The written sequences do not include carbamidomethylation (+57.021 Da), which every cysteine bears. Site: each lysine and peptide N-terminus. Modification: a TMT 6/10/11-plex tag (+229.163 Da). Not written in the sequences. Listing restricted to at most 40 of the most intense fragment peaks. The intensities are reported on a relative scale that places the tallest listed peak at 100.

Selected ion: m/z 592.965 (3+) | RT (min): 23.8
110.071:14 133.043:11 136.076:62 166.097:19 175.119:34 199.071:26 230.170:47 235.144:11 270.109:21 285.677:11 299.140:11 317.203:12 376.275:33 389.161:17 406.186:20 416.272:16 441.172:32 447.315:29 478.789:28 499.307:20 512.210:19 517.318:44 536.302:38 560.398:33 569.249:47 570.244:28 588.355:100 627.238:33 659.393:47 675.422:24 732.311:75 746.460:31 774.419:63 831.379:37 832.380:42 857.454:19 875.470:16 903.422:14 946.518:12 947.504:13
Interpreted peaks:
ion	m/z
y1	175.119
y3	406.186
y4	569.249
y5	732.311
y6	831.379
b1	317.203
b2	416.272
b3	517.318
b4	588.355
b5	659.393
b6	774.419
b7	875.470
y3-NH3	389.161
b3-H2O	499.307
b7-H2O	857.454
imm(C(cam))	133.043
imm(Y)	136.076
cleaved tag	230.170
Peptide call: SVTAADTAVYYCAR (99%)
Modifications: only the fixed ones; Molecular formula: C74[13C]4H122N19[15N]O25S; Theoretical neutral mass: 1775.8715 Da; Share of listed intensity explained: 57%; Bond coverage: 12 of 13; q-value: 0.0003; Neutral mass: 1775.873 Da; Cleavage: one end was not made by the enzyme

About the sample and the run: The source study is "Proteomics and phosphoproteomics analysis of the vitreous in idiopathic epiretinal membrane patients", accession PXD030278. Species: Homo sapiens. Vitreous lysed with protease and phosphatase inhibitors, acetone-precipitated, trypsin-digested, TMT-labelled, high-pH RP fractionated into 9 fractions, IMAC phosphopeptide enrichment; nanoLC-MS/MS on Orbitrap Exploris 480 with FAIMS, DDA HCD. Conditions of this sample: material: vitreous humor. Digestion enzyme: trypsin. These are HCD spectra acquired on Orbitrap Exploris 480.